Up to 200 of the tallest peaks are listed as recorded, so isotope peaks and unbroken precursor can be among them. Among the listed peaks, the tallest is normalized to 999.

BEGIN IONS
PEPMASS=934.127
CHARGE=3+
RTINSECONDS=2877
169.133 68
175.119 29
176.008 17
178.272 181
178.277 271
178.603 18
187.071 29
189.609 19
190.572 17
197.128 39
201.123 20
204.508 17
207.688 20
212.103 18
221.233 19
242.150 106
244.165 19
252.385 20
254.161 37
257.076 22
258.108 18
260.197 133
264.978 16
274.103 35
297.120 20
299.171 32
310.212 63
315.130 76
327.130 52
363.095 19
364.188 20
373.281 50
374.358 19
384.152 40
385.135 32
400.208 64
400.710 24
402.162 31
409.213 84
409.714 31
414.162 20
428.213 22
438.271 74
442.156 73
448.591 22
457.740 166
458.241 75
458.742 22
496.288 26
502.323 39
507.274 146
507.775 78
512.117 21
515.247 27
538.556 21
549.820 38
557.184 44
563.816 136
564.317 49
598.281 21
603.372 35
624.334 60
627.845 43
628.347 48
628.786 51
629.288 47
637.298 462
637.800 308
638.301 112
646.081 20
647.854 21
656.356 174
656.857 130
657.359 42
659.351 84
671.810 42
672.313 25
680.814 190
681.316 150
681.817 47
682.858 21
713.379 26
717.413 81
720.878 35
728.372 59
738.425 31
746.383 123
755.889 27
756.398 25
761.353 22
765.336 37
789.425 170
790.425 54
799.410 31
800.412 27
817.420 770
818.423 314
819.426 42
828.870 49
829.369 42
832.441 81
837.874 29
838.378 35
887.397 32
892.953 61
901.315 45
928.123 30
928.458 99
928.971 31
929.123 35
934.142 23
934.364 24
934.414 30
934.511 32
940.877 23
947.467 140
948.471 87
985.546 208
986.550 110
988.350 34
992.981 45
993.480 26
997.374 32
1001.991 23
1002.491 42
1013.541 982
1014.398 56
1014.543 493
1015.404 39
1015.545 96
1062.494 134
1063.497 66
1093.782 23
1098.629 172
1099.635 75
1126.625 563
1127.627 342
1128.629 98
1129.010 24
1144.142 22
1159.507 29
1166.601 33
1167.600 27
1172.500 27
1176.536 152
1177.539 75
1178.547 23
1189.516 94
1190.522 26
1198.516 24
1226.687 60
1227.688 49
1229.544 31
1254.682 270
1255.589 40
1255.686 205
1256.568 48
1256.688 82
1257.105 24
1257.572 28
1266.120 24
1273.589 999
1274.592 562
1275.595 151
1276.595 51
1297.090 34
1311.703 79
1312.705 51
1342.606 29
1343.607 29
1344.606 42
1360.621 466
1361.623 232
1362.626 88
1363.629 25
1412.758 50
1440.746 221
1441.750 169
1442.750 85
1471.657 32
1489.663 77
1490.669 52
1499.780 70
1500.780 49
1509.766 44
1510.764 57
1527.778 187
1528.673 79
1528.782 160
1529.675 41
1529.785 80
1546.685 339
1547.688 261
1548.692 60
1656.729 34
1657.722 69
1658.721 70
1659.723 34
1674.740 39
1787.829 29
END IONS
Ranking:
  RPEIYSAPVLQGESPNDDDNTEIIK: 0.99
Theoretical neutral mass: 2799.3563 Da
Explained intensity: 88%
Bond coverage: 21 of 24
Taxon: Saccharomyces cerevisiae
Termini: one end was not made by the enzyme
Ions assigned:
y2+ 260.197
y3+ 373.281
y4+ 502.323
y5+ 603.372
y6+ 717.413
y7+ 832.441
y8+ 947.467
y9+ 1062.494
y10+ 1176.536
y11+ 1273.589
y11++ 637.298
y12+ 1360.621
y12++ 680.814
y13+ 1489.663
y14+ 1546.685
y15+ 1674.740
y15++ 837.874
y16+ 1787.829
b2+ 254.161
b4+ 496.288
b5+ 659.351
b6+ 746.383
b7+ 817.420
b7++ 409.213
b8++ 457.740
b9+ 1013.541
b9++ 507.274
b10+ 1126.625
b10++ 563.816
b11+ 1254.682
b11++ 627.845
b12+ 1311.703
b12++ 656.356
b13+ 1440.746
b13++ 720.878
b14+ 1527.778
y10-NH3+ 1159.507
y11-H2O+ 1255.589
y11-NH3+ 1256.568
y11-NH3++ 628.786
y12-H2O+ 1342.606
y12-H2O++ 671.810
y13-H2O+ 1471.657
y14-H2O+ 1528.673
y14-NH3++ 765.336
y15-H2O+ 1656.729
y15-NH3+ 1657.722
y15-H2O++ 828.870
b6-H2O+ 728.372
b7-H2O+ 799.410
b7-H2O++ 400.208
b14-H2O+ 1509.766
b14-NH3+ 1510.764
a7+ 789.425
a9+ 985.546
a10+ 1098.629
a11+ 1226.687
a13+ 1412.758
a14+ 1499.780
precursor-H2O+++ 928.123
precursor-NH3+++ 928.458
int PV-CO 169.133
int GE 187.071
int PV 197.128
int PN 212.103
int LQ 242.150
int GES 274.103
int QGE-H2O 297.120
int LQG 299.171
int PVL 310.212
int QGE 315.130
int PND 327.130
int IYS 364.188
int QGES 402.162
int SPND 414.162
int LQGE 428.213
int PVLQ 438.271
int PNDD 442.156
int PNDDD 557.184
int PVLQGE 624.334
b7-H2O++ isotope 400.710
b7++ isotope 409.714
b8++ isotope 458.241
b8++ 2nd isotope 458.742
b9++ isotope 507.775
b10++ isotope 564.317
b11++ isotope 628.347
y11-NH3++ isotope 629.288
y11++ isotope 637.800
y11++ 2nd isotope 638.301
b12++ isotope 656.857
b12++ 2nd isotope 657.359
y12-H2O++ isotope 672.313
y12++ isotope 681.316
y12++ 2nd isotope 681.817
a7+ isotope 790.425
b7-H2O+ isotope 800.412
b7+ isotope 818.423
b7+ 2nd isotope 819.426
y15-H2O++ isotope 829.369
y15++ isotope 838.378
y8+ isotope 948.471
a9+ isotope 986.550
b9+ isotope 1014.543
b9+ 2nd isotope 1015.545
y9+ isotope 1063.497
a10+ isotope 1099.635
b10+ isotope 1127.627
b10+ 2nd isotope 1128.629
y10+ isotope 1177.539
y10+ 2nd isotope 1178.547
a11+ isotope 1227.688
b11+ isotope 1255.686
b11+ 2nd isotope 1256.688
y11-NH3+ isotope 1257.572
y11+ isotope 1274.592
y11+ 2nd isotope 1275.595
y11+ 3rd isotope 1276.595
b12+ isotope 1312.705
y12-H2O+ isotope 1343.607
y12-H2O+ 2nd isotope 1344.606
y12+ isotope 1361.623
y12+ 2nd isotope 1362.626
y12+ 3rd isotope 1363.629
b13+ isotope 1441.750
b13+ 2nd isotope 1442.750
y13+ isotope 1490.669
a14+ isotope 1500.780
b14+ isotope 1528.782
y14-H2O+ isotope 1529.675
b14+ 2nd isotope 1529.785
y14+ isotope 1547.688
y14+ 2nd isotope 1548.692
y15-NH3+ isotope 1658.721
y15-NH3+ 2nd isotope 1659.723

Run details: This sample is of Saccharomyces cerevisiae origin. Sample details: run type: fraction series; material: purified MCM2-7 double hexamer-Sld3/Sld7 protein complex; treatment: BS3 crosslinking; dose: 5 mM BS3; extract: tryptic peptides, size exclusion enriched crosslinked peptides; fraction: SEC fraction 8. Enzymatic digestion was performed using trypsin. The spectra were recorded on Orbitrap Fusion Lumos.